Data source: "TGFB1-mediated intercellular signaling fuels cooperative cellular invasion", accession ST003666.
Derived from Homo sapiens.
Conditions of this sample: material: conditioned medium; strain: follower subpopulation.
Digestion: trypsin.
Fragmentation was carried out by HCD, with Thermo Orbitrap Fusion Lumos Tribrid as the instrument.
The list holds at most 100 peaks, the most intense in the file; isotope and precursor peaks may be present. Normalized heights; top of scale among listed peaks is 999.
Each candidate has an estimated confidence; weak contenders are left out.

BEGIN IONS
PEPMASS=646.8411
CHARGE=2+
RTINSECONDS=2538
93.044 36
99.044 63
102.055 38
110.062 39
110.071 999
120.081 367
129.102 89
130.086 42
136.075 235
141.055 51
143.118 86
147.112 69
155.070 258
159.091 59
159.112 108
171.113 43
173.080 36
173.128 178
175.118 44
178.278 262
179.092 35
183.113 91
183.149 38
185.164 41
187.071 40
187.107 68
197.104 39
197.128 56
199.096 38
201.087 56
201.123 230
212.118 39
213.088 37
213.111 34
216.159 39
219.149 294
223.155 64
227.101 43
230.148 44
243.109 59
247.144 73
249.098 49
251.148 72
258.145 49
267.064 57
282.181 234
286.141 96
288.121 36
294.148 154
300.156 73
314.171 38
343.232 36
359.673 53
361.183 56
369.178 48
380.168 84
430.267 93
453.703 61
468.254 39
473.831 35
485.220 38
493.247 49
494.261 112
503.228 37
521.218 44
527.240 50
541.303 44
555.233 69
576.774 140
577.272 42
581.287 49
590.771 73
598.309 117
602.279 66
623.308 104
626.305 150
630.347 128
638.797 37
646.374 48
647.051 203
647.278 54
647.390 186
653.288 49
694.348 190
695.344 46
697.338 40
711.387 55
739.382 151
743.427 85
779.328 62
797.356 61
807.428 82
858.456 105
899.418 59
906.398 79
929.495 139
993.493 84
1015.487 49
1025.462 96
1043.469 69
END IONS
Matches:
1. LSVADLAESIM(+15.99)K (prob. 99%)
PTMs: oxidation on M11
Theoretical neutral mass: 1291.6694 Da
Mass error: -1.3 ppm
Share of listed intensity explained: 26%
Backbone bonds with an ion: 8 of 11
Source protein: L-lactate dehydrogenase A chain (LDHA, P00338)
Protein positions: 254-265
Protein's organism: Homo sapiens
Measured neutral mass: 1291.668 Da
Annotation: 282.181 (b3-18) | 201.123 (b2) | 694.348 (y6) | 173.128 (a2) | 294.148 (y2) | 929.495 (y9-64) | 630.347 (y6-64) | 494.261 (y4) | 858.456 (y8-64) | 623.308 (y5) | 430.267 (y4-64) | 183.113 (b2-18) | 129.102 (y1-18) | 743.427 (y7-64) | 993.493 (y9) | 807.428 (y7) | 147.112 (y1) | 581.287 (y11-18^2) | 230.148 (y2-64) | 130.086 (y1-17) | 102.055 (E immonium) | 343.232 (y3-64)